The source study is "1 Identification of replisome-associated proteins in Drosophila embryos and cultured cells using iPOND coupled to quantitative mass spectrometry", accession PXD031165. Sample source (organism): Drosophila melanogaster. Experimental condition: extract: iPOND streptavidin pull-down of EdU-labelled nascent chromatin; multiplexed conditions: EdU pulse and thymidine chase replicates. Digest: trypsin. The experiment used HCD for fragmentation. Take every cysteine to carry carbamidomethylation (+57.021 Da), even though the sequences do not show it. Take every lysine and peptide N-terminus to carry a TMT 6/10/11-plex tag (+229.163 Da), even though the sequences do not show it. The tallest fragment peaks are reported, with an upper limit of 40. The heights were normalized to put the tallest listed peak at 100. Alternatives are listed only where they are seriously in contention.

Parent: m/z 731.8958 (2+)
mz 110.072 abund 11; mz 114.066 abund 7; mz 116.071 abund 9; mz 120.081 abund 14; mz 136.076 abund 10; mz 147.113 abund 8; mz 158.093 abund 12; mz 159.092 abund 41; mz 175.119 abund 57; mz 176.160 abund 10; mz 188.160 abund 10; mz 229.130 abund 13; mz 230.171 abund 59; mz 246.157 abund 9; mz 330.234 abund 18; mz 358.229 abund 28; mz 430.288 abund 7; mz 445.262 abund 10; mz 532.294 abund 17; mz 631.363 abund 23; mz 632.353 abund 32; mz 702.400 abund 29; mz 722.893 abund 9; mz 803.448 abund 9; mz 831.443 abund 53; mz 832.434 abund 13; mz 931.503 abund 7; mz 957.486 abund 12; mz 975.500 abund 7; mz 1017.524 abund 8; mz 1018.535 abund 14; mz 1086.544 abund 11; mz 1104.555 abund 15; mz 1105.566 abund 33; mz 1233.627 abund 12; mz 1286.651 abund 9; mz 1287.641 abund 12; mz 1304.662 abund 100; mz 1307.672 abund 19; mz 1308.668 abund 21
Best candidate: QSSVAEWSLAR
P(correct): 0.99
Modifications: only the fixed ones
Chemical formula: C61[13C]4H104N17[15N]O20
Error: -0.6 ppm
Bonds covered: 10 of 10
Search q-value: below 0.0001
Observed mass: 1461.777 Da
Fragment annotation:
mz 110.072 abund 11 = ?; mz 114.066 abund 7 = ?; mz 116.071 abund 9 = ?; mz 120.081 abund 14 = ?; mz 136.076 abund 10 = ?; mz 147.113 abund 8 = ?; mz 158.093 abund 12 = y1-17; mz 159.092 abund 41 = W immonium; mz 175.119 abund 57 = y1; mz 176.160 abund 10 = ?; mz 188.160 abund 10 = ?; mz 229.130 abund 13 = y2-17; mz 230.171 abund 59 = cleaved tag; mz 246.157 abund 9 = y2; mz 330.234 abund 18 = a1; mz 358.229 abund 28 = b1; mz 430.288 abund 7 = ?; mz 445.262 abund 10 = b2; mz 532.294 abund 17 = b3; mz 631.363 abund 23 = b4; mz 632.353 abund 32 = y5; mz 702.400 abund 29 = b5; mz 722.893 abund 9 = precursor-18^2; mz 803.448 abund 9 = a6; mz 831.443 abund 53 = b6; mz 832.434 abund 13 = y7; mz 931.503 abund 7 = y8; mz 957.486 abund 12 = ?; mz 975.500 abund 7 = ?; mz 1017.524 abund 8 = b7; mz 1018.535 abund 14 = y9; mz 1086.544 abund 11 = b8-18; mz 1104.555 abund 15 = b8; mz 1105.566 abund 33 = y10; mz 1233.627 abund 12 = ?; mz 1286.651 abund 9 = ?; mz 1287.641 abund 12 = ?; mz 1304.662 abund 100 = ?; mz 1307.672 abund 19 = ?; mz 1308.668 abund 21 = ?